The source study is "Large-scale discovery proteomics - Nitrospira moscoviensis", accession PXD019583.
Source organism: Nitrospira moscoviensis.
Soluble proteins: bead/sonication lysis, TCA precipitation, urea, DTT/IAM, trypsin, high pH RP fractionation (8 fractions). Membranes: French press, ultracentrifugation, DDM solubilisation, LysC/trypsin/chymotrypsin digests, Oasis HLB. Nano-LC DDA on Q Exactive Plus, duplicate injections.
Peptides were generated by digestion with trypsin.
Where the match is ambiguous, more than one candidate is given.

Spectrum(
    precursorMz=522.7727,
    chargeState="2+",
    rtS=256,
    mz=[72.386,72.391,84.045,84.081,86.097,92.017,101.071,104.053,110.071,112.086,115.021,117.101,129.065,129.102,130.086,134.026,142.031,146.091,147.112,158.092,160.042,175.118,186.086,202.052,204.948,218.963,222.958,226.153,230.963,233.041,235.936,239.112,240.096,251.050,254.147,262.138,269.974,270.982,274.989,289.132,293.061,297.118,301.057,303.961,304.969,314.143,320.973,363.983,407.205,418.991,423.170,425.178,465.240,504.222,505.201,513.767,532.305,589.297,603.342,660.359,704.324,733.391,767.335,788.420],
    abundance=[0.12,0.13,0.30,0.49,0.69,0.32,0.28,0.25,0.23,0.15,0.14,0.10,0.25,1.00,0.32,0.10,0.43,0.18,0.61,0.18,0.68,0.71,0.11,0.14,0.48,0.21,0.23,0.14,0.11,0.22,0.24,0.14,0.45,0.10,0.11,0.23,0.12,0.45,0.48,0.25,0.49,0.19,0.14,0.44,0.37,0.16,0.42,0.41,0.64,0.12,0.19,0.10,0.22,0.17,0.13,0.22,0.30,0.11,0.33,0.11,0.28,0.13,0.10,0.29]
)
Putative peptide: QQGQAGGTGLK
Assignment confidence: 0.99
Not ruled out: none
PTMs: none
Monoisotopic mass: 1043.5360 Da
Mass error: -4.9 ppm
Intensity explained: 34%
Bond coverage: 5 of 10
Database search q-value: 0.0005
Source protein: Putative Response regulator, CheY like (Modular protein) (NITMOv2_2469, A0A0K2GE55)
Protein positions: 123-133
Residues whose order the peaks leave open: G6-L10
What each peak is: y1-H2O = 129.102; immonium L/I = 86.097; y1 = 147.112; immonium K-NH3 = 84.081; b2-NH3 = 240.096; y7 = 603.342; y1-NH3 = 130.086; y6 = 532.305; immonium Q-NH3 = 84.045; y9 = 788.420; a1 = 101.071; precursor-H2O²⁺ = 513.767; b3-NH3 = 297.118; b3 = 314.143; b2-H2O = 239.112; internal-AGG = 186.086; b9-H2O = 767.335; b4-NH3 = 425.178